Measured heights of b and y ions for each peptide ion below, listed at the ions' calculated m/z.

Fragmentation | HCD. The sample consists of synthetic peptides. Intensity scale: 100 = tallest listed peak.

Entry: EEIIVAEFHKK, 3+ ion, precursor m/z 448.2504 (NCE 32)
147.113 9 y1
259.092 16 b2
275.208 14 y2
280.171 5 y4++
344.692 6 y5++
372.177 4 b3
380.211 43 y6++
412.267 18 y3
429.745 62 y7++
486.287 26 y8++
542.829 6 y9++
559.335 30 y4
688.378 33 y5
759.415 100 y6
858.483 45 y7
971.567 5 y8

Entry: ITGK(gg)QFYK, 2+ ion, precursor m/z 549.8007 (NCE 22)
147.113 13 y1
215.139 44 b2
310.176 11 y2
414.224 1 y5++
442.735 27 y6++
457.245 7 y3
493.259 65 y7++
514.298 8 b4
585.303 12 y4
642.357 5 b5
789.425 8 b6
827.441 6 y5
884.462 100 y6
952.489 17 b7
985.510 39 y7

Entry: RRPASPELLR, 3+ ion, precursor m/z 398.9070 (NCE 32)
157.108 9 b2++
175.119 47 y1
241.153 4 b4++
284.669 10 b5++
288.203 9 y2
313.210 2 b2
314.195 32 y5++
333.196 1 b6++
357.711 2 y6++
393.229 20 y7++
397.717 100 b7++
401.287 31 y3
441.756 1 y8++
454.259 40 b8++
481.299 2 b4
510.801 12 b9++
519.806 10 y9++
530.330 24 y4
568.331 15 b5
627.382 33 y5
714.414 6 y6
785.452 2 y7
794.427 2 b7
882.504 8 y8
907.511 1 b8